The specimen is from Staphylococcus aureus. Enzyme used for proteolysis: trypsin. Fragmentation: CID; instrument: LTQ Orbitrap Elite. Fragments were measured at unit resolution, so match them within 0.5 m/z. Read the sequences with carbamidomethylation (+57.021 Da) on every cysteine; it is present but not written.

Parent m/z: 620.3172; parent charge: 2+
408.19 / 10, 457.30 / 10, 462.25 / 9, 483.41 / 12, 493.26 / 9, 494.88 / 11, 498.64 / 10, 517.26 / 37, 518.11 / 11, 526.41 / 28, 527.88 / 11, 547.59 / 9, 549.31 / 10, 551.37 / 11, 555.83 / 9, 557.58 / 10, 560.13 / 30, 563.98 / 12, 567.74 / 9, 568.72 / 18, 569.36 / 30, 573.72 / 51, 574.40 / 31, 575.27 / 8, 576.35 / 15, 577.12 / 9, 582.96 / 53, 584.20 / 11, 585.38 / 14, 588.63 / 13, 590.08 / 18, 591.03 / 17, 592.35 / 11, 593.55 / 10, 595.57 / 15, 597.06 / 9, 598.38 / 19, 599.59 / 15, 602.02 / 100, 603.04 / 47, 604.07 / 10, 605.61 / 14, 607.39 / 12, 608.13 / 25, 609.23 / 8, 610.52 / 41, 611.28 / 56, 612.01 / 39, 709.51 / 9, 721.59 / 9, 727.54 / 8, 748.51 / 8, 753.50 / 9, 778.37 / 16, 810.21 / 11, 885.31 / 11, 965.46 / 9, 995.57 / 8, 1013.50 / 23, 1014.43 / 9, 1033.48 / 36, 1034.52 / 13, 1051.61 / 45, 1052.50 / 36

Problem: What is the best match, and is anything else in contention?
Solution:
1. LIKFEM[+15.9949]EGSIG, almost certain, 99%

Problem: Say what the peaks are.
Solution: 611.28 = parent-H2O++, 582.96 = b10++, 1051.61 = b9, 1033.48 = b9-H2O, 1052.50 = b9 isotope, 1013.50 = y9, 778.37 = b6, 563.98 = y10++, 885.31 = y8, 1014.43 = y9 isotope, 462.25 = y5, 995.57 = y9-H2O

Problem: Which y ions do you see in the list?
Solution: y5, y8, y9 and y10.

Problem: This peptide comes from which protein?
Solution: Iron-sulfur cluster assembly SufBD family protein SAV0846 (SAV0846, Q99VF9), residues 455 to 465.